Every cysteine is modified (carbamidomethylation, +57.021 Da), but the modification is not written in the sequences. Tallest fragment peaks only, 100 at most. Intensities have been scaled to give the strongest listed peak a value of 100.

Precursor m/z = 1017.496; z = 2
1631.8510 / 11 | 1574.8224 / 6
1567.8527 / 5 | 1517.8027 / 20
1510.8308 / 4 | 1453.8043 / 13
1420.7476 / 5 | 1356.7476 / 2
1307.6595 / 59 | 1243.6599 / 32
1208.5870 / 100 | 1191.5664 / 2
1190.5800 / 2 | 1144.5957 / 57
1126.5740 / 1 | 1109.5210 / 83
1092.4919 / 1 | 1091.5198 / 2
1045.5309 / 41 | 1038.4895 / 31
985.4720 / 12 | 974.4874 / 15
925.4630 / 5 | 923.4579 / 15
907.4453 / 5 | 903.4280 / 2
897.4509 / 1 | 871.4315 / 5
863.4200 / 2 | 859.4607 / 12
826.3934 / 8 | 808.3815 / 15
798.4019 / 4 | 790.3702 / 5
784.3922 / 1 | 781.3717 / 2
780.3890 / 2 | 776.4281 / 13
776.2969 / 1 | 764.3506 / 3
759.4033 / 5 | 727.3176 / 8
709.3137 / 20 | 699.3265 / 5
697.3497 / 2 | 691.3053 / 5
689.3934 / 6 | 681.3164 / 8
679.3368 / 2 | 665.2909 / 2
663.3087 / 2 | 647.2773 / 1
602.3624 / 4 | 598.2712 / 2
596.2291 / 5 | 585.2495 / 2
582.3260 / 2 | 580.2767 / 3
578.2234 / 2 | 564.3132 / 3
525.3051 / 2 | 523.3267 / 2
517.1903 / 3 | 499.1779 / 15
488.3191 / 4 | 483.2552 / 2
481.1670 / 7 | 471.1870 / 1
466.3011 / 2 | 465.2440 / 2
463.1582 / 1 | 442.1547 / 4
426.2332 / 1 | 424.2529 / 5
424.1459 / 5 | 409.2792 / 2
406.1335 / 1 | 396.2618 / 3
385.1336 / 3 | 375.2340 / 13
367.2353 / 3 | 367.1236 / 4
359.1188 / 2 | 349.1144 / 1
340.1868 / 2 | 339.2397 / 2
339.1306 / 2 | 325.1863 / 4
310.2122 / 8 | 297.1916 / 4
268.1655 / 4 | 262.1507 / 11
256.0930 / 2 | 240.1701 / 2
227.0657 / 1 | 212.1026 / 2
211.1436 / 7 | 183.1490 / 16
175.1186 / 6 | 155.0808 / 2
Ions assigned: 1208.5870 is y11, 1109.5210 is y10, 1307.6595 is y12, 1144.5957 is y11-CH4SO, 1045.5309 is y10-CH4SO, 1243.6599 is y12-CH4SO, 1038.4895 is y9, 709.3137 is b8-H2O, 1517.8027 is y14, 183.1490 is PI-CO internal, 923.4579 is y8, 499.1779 is b6-H2O, 808.3815 is b9-H2O, 974.4874 is y9-CH4SO, 375.2340 is y3, 776.4281 is y7, 1453.8043 is y14-CH4SO, 859.4607 is y8-CH4SO, 262.1507 is y2, 1631.8510 is y16, 310.2122 is PIV internal, 826.3934 is b9, 727.3176 is b8, 211.1436 is PI internal, 689.3934 is y6, 1574.8224 is y15, 175.1186 is y1, 759.4033 is y14^2, 699.3265 is a8, 907.4453 is b10-H2O, 1567.8527 is y16-CH4SO, 1420.7476 is y13, 925.4630 is b10, 596.2291 is b7-H2O, 325.1863 is GGPI internal, 1510.8308 is y15-CH4SO, 268.1655 is GPI internal, 442.1547 is b5-H2O, 488.3191 is y4, 602.3624 is y5, 798.4019 is a9, 517.1903 is b6, 367.2353 is GPIV internal, 385.1336 is b4-H2O, 409.2792 is PIVV internal, 1190.5800 is y11-H2O, 212.1026 is GGP internal, 1356.7476 is y13-CH4SO, 1191.5664 is y11-NH3, 1091.5198 is y10-H2O, 155.0808 is GP internal, 227.0657 is b2-H2O, 1092.4919 is y10-NH3
Likeliest peptide: EDGTGGPIVVADM(ox)SSNILSR
Confidence: secure
Mods: oxidation on M13 | Matched intensity: 85% | Cleavages seen: 16 of 19 | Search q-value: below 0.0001 | Protein match: phosphoserine transaminase (SMACR_04494, A0A8S9A163) | Location: 214-233 | Observed mass: 2032.977 Da | Residues whose order the peaks leave open: E1-T4

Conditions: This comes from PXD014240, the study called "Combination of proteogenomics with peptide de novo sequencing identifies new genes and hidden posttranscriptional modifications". The biological material was derived from Sordaria macrospora. The sample: strain: R19027 (wild type); genotype: wild type; genome: PRJNA391581; material: mycelium; time: 7 days; medium: BMM liquid medium; method: trypsin digestion, pH 8. Proteolysis: trypsin.